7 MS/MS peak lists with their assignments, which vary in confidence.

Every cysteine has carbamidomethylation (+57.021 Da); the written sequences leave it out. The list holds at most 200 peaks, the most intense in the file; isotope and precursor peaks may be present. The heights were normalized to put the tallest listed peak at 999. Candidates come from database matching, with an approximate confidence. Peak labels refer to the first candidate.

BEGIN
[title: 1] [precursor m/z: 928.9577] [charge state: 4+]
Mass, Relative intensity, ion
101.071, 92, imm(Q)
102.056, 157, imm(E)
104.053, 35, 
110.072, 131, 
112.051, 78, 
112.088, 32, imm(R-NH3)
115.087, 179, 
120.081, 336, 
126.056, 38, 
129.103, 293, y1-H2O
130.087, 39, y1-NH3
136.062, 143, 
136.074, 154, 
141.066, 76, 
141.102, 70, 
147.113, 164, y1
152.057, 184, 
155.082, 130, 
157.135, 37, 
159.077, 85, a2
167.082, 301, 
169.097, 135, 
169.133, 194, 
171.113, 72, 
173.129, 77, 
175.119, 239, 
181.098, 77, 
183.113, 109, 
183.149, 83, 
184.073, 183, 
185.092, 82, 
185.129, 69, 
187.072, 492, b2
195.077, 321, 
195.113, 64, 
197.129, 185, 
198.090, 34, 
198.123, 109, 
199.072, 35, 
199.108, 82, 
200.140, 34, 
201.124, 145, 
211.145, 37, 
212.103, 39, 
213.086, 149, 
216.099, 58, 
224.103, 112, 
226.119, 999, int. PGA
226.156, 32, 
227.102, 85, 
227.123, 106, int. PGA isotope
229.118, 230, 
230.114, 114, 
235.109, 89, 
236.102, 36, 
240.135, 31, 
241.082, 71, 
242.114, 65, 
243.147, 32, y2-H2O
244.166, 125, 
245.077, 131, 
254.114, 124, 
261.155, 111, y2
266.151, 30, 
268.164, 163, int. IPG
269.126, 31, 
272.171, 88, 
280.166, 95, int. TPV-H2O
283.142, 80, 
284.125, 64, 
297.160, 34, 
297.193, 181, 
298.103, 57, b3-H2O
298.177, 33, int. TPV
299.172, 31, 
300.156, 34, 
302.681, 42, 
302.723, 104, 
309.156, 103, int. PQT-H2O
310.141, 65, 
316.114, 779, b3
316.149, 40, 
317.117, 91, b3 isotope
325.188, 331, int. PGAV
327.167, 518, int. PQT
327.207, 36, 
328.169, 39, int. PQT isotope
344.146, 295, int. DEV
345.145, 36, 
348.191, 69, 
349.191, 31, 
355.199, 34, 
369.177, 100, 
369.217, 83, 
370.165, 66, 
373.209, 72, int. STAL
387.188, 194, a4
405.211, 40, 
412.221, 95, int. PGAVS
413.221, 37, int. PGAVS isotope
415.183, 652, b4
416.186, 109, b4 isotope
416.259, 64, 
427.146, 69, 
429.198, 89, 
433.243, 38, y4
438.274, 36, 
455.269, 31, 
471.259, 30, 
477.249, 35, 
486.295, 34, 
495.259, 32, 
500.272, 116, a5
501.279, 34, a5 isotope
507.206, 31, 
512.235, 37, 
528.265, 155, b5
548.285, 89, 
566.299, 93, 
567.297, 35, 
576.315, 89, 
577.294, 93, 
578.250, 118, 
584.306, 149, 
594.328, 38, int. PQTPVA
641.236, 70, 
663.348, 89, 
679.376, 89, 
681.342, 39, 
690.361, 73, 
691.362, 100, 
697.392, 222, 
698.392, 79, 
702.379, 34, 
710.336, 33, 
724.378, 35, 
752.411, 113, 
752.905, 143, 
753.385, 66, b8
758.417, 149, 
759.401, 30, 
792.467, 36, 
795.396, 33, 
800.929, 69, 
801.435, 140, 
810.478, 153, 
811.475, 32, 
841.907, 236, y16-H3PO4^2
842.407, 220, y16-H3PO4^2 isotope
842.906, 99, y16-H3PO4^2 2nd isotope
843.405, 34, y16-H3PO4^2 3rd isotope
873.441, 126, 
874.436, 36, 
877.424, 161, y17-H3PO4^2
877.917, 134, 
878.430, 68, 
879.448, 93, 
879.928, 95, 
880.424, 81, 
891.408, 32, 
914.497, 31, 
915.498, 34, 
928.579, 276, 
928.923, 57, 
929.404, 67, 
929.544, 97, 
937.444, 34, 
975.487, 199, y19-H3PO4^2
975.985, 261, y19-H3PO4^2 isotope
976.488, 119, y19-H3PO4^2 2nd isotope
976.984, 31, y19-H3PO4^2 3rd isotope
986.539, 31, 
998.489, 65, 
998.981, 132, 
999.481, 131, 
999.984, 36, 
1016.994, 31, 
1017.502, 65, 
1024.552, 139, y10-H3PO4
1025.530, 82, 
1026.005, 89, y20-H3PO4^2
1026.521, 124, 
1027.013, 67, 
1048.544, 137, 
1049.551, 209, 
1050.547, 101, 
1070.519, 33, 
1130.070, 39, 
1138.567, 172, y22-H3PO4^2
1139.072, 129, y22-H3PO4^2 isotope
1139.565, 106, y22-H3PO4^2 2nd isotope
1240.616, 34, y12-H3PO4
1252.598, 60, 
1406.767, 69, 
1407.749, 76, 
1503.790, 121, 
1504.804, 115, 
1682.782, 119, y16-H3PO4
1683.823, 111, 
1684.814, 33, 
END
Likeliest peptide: ADEVIPGAVSTALLPQTPVAPESESEPSRPAT(ph)ATNK at M+2 - long shot; or ADEVIPGAVSTALLPQTPVAPESESEPSRPATAT(ph)NK at M+2 - long shot; or ADEVIPGAVSTALLPQTPVAPESESEPS(ph)RPATATNK at M+2 - long shot; or ADEVIPGAVSTALLPQTPVAPES(ph)ESEPSRPATATNK at M+2 - long shot

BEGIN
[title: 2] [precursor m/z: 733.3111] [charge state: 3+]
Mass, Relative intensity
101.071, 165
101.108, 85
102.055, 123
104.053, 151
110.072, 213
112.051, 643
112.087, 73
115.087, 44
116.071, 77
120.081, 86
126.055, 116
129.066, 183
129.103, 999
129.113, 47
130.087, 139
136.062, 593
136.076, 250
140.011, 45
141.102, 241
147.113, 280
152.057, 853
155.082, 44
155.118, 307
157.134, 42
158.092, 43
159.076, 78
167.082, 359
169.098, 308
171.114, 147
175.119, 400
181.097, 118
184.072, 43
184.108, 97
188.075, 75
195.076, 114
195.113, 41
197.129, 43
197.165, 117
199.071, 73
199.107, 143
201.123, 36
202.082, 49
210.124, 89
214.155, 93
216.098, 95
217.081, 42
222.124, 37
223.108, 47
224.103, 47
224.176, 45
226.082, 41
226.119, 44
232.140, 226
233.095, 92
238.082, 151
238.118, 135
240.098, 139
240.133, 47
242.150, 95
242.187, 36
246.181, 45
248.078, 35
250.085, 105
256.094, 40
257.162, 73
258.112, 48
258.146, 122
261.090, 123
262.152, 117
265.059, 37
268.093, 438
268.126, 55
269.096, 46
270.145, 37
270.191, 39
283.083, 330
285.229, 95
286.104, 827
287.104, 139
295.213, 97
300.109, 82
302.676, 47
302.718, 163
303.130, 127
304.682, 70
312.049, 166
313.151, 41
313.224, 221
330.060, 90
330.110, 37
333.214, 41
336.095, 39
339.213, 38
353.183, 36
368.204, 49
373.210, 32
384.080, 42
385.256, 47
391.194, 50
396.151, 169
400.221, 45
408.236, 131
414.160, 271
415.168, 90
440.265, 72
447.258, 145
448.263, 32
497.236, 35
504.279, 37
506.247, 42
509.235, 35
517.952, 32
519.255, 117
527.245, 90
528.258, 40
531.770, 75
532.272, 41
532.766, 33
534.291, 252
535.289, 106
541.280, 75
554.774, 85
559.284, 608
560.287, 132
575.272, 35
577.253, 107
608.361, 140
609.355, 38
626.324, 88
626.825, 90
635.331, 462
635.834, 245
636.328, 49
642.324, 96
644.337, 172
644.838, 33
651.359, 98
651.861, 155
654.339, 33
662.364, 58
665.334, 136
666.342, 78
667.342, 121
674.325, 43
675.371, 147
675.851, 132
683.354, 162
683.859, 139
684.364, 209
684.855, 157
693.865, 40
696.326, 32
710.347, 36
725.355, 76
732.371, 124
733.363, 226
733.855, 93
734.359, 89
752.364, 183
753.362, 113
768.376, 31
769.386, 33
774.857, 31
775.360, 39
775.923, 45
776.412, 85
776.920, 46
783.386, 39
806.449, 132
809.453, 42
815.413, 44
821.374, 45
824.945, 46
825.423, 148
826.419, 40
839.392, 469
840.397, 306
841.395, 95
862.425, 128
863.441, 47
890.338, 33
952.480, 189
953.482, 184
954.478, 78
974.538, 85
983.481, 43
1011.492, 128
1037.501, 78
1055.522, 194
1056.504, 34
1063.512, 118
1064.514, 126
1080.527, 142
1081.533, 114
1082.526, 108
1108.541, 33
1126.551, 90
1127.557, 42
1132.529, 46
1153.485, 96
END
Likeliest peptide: unassigned

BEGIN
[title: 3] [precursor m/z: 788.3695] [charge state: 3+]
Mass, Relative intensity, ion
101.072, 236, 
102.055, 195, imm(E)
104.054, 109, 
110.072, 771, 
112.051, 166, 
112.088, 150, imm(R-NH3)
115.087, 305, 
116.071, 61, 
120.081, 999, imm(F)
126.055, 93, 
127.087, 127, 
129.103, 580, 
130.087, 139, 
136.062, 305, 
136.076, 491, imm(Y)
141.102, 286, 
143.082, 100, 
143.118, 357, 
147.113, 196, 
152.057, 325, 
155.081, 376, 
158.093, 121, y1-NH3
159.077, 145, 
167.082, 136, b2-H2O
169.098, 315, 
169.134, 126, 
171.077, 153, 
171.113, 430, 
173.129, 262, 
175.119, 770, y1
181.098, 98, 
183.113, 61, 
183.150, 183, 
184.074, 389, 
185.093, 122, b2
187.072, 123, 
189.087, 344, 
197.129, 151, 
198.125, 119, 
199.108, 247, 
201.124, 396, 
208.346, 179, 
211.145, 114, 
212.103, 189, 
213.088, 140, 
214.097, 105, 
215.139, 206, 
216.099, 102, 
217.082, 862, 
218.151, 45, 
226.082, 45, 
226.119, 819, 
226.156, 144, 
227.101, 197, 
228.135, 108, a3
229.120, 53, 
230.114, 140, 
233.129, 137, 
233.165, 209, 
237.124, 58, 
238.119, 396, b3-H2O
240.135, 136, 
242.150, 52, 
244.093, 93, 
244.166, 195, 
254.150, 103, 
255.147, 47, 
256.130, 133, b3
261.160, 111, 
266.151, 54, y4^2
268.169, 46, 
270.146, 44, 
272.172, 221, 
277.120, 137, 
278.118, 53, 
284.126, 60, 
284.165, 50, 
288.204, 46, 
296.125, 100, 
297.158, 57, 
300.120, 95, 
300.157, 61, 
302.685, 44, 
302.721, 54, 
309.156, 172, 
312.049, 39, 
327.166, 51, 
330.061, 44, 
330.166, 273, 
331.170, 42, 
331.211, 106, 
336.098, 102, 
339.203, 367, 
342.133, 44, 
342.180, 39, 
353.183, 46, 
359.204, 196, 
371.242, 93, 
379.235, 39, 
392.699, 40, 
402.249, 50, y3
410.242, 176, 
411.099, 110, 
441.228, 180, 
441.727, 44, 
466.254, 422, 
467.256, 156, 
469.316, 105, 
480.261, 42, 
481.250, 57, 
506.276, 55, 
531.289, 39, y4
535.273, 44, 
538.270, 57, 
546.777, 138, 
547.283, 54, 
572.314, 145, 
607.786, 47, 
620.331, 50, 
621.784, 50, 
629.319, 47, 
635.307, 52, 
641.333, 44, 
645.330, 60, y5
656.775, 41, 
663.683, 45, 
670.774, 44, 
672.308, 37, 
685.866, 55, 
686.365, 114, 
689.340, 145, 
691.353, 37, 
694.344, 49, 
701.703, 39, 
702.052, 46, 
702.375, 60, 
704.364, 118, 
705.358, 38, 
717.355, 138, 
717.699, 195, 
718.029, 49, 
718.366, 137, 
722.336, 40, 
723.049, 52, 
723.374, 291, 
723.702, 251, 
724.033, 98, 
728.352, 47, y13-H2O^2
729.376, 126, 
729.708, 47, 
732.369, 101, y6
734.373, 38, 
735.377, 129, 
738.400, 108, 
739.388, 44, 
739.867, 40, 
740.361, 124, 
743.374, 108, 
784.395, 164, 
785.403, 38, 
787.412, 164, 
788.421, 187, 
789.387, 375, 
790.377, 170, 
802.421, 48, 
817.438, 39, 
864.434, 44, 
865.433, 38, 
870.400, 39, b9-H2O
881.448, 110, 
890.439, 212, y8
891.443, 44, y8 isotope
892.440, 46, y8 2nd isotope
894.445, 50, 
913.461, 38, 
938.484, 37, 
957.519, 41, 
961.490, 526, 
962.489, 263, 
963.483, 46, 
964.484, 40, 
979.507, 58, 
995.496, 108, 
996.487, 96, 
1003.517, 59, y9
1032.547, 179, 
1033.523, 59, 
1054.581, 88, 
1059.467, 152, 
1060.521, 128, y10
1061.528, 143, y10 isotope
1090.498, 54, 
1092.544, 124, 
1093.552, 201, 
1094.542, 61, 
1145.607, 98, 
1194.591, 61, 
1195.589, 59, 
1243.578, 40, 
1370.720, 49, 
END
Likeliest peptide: SPAFGELDAY(ph)GIGLTGSNELNR at M+2 - long shot; or S(ph)PAFGELDAYGIGLTGSNELNR at M+2 - long shot; or AASITQS(ph)DQFAMGWTLRFPR - long shot

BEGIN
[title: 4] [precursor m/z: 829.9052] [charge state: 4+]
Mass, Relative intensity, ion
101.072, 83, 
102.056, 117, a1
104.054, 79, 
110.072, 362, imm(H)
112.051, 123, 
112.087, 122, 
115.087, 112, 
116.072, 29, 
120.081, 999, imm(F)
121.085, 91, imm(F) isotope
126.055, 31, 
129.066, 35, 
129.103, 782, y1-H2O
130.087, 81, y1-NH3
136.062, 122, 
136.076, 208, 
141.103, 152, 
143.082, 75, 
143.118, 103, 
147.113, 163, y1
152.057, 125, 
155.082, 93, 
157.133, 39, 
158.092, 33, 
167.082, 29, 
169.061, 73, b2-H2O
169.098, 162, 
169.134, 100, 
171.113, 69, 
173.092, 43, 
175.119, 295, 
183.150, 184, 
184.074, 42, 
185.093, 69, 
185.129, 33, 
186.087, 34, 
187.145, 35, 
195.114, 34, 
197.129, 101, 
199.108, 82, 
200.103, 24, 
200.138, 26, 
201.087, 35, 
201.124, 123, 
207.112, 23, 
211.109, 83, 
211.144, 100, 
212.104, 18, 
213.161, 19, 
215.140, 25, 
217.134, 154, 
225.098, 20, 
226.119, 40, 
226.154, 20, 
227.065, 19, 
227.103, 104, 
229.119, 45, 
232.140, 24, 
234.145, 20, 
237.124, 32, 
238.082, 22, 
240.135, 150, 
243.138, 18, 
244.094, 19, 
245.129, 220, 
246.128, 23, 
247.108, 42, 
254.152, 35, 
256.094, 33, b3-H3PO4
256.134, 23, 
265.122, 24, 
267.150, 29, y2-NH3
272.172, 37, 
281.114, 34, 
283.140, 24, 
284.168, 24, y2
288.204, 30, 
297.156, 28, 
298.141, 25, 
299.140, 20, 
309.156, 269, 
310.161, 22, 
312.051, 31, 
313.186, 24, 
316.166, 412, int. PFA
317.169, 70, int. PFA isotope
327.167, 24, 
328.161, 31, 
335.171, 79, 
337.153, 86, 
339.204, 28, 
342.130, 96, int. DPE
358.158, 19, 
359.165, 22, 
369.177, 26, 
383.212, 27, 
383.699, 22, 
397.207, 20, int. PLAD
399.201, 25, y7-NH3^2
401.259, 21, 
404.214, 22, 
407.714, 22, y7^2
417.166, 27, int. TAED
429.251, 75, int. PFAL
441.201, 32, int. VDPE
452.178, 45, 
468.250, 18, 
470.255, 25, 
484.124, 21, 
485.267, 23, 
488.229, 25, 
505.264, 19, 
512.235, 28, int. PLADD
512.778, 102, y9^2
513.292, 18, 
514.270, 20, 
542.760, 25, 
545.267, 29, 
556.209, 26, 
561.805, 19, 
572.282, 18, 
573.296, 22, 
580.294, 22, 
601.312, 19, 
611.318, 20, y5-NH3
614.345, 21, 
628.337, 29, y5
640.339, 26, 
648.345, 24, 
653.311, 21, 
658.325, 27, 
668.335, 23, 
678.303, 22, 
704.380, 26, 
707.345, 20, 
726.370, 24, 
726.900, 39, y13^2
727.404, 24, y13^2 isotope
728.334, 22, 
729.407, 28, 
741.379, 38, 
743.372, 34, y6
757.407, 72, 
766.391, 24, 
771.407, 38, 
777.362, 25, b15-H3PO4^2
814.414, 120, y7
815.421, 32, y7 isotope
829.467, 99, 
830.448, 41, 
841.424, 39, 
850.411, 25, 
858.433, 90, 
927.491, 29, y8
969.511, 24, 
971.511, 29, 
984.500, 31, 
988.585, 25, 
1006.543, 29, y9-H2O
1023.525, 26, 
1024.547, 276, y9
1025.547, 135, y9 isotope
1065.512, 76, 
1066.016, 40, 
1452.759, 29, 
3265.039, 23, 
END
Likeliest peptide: EGS(ph)VDPEDVVKTAEDLVPFALPLADDKTHK at M+1 - likely; or EGSVDPEDVVKT(ph)AEDLVPFALPLADDKTHK at M+1 - long shot

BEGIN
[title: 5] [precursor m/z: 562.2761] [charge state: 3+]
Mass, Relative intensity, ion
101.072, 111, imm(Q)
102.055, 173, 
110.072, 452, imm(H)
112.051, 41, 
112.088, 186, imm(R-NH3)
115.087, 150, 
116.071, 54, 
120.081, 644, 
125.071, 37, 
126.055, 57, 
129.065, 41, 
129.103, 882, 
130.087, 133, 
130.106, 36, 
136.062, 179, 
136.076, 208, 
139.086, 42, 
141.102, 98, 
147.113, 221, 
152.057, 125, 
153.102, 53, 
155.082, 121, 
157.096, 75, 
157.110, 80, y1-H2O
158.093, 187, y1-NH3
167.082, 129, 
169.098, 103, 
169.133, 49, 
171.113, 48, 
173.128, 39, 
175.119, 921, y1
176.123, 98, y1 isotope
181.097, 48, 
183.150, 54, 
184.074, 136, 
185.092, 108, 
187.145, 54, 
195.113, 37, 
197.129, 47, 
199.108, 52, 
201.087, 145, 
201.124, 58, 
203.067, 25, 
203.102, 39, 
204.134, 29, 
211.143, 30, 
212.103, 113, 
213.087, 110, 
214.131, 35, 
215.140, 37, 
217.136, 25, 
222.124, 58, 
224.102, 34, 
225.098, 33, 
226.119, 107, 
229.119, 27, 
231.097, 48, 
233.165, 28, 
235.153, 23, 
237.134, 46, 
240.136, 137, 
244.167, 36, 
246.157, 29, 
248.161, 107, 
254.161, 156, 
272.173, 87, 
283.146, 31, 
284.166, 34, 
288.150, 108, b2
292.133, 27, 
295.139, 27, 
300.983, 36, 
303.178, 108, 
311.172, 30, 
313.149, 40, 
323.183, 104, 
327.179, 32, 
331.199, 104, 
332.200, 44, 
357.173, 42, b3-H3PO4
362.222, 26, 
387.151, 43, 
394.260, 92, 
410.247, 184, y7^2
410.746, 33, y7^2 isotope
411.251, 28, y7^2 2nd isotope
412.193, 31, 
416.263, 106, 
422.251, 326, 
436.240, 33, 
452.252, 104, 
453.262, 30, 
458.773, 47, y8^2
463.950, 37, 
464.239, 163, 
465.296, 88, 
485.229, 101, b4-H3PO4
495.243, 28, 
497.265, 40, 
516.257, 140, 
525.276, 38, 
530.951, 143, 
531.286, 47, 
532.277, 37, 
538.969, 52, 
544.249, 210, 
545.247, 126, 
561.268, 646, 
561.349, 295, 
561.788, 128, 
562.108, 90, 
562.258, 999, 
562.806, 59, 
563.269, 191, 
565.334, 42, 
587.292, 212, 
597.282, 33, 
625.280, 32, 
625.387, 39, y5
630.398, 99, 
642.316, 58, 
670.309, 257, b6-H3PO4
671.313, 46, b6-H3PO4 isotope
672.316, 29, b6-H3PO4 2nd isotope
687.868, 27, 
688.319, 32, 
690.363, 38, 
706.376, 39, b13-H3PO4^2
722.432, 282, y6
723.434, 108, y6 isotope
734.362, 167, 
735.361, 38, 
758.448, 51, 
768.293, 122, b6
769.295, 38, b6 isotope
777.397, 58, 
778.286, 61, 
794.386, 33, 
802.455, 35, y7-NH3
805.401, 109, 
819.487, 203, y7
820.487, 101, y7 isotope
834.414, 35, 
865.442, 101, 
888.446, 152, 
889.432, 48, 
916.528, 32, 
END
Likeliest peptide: RMS(ph)QANPPPTLHVR at M+1 - near certain
Molecular formula: C68H115N24O22PS

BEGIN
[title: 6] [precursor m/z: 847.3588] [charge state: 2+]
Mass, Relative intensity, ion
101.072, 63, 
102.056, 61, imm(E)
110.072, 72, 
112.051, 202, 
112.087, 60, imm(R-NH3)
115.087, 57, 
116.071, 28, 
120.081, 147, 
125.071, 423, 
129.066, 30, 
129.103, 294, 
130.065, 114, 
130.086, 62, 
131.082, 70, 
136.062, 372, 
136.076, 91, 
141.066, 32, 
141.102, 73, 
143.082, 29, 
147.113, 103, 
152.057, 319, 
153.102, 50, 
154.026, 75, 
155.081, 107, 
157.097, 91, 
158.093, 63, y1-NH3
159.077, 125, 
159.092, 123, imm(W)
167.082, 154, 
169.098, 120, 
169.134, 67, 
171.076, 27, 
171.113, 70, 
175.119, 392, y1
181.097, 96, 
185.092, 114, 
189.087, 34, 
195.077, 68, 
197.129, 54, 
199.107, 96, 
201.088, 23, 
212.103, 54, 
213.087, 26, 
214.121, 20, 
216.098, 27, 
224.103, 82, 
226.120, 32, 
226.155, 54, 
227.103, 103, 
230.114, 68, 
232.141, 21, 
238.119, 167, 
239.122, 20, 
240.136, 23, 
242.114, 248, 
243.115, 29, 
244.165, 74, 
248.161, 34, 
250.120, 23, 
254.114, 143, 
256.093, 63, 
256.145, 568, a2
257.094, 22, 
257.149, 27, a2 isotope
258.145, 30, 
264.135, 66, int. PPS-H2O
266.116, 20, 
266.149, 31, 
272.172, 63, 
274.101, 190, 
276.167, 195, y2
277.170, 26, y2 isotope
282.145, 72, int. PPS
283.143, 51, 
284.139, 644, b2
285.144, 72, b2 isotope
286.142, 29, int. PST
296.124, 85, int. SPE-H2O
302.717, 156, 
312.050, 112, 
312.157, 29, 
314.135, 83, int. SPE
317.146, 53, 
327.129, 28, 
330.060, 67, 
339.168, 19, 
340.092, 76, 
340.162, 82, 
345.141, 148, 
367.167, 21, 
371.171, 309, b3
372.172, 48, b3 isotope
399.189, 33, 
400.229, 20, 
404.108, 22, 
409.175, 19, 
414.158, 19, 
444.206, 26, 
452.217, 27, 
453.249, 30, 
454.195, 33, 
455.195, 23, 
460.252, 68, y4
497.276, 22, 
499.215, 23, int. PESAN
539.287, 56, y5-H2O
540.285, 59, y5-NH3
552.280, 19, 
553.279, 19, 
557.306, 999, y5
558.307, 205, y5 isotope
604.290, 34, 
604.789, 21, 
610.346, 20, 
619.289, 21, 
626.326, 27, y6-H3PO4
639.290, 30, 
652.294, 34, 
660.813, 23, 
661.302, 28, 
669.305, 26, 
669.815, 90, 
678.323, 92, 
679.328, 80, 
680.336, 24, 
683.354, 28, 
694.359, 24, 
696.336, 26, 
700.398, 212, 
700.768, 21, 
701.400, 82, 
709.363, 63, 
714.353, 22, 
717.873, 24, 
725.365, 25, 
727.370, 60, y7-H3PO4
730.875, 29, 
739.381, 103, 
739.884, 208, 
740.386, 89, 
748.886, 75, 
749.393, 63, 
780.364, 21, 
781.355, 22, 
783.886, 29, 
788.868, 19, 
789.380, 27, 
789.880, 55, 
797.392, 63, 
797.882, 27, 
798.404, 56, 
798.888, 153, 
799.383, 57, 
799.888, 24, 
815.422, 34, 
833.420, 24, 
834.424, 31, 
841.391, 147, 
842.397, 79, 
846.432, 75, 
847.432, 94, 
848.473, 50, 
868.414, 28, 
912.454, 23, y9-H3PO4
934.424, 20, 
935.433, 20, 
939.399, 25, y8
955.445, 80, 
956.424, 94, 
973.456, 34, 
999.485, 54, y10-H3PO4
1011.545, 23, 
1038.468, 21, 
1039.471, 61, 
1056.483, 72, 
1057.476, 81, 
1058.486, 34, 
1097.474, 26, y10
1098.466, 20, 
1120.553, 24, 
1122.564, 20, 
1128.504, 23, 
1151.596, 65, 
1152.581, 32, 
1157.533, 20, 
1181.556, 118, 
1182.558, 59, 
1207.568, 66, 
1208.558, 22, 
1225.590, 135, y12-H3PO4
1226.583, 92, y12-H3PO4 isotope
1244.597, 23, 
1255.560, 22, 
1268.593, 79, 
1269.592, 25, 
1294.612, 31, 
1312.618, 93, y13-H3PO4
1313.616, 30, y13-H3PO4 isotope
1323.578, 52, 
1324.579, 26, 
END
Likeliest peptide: PWSPESANTS(ph)PPSTR - toss-up; or PWSPES(ph)ANTSPPSTR - long shot; or PWSPESANT(ph)SPPSTR - long shot

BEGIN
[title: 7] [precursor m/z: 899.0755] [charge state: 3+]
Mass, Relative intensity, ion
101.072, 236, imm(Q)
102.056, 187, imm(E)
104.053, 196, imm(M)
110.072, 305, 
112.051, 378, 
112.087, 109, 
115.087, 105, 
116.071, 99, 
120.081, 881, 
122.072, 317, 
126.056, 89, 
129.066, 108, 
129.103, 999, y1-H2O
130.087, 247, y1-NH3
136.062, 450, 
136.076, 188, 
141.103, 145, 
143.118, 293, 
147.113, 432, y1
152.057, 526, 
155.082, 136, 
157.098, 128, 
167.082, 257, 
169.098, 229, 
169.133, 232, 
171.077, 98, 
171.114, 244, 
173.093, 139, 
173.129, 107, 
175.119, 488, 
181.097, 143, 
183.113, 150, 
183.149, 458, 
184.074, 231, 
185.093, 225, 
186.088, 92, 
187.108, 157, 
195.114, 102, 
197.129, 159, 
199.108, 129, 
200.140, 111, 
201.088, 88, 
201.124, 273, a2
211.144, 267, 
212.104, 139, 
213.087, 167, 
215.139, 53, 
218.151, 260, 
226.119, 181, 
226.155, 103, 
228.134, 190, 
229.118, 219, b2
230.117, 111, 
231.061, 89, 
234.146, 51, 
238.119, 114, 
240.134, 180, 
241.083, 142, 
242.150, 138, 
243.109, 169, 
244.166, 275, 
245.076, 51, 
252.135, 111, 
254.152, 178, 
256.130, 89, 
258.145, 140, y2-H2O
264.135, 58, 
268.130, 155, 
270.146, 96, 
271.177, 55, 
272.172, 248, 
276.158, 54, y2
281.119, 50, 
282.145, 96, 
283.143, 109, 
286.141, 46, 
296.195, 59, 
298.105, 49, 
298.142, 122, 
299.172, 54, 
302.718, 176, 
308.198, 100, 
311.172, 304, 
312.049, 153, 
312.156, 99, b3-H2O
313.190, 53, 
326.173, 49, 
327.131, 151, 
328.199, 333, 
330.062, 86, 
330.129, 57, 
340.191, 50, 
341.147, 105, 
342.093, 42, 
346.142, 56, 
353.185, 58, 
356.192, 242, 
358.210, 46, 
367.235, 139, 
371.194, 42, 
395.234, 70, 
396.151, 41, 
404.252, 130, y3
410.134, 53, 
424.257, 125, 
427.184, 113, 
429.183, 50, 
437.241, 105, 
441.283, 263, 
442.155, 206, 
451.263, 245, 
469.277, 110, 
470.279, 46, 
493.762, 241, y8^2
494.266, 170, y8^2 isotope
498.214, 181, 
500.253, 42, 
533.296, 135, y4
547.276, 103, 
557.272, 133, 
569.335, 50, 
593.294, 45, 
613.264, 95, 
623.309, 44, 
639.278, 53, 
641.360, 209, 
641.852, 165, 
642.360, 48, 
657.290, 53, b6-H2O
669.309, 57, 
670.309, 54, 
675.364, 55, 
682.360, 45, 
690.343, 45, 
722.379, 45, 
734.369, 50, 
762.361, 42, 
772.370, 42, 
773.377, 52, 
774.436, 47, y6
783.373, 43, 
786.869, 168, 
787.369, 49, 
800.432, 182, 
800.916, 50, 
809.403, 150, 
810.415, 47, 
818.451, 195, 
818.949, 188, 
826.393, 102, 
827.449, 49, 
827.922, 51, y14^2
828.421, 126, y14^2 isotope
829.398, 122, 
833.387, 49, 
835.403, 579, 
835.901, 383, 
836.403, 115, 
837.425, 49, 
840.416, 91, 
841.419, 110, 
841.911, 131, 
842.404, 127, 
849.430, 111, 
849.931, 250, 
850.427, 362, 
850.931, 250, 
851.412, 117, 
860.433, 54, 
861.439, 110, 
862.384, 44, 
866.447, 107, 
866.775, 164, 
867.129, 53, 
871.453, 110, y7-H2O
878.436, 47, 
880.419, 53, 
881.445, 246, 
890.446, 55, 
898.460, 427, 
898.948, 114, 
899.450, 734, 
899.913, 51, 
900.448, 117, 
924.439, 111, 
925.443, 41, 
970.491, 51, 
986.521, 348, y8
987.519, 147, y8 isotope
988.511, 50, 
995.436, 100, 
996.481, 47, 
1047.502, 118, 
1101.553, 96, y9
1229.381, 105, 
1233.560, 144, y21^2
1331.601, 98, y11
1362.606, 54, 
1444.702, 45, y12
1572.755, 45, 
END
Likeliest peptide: LDTPTM(ox)PST(ph)PLLDDDPDQLEKEK at M+1 - long shot; or LDT(ph)PTM(ox)PSTPLLDDDPDQLEKEK at M+1 - long shot; or LDTPTM(ox)PS(ph)TPLLDDDPDQLEKEK at M+1 - long shot; or LDTPT(ph)M(ox)PSTPLLDDDPDQLEKEK at M+1 - long shot

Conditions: Taxonomy: Neurospora crassa. The proteins underwent trypsin digestion. Measured on Q Exactive.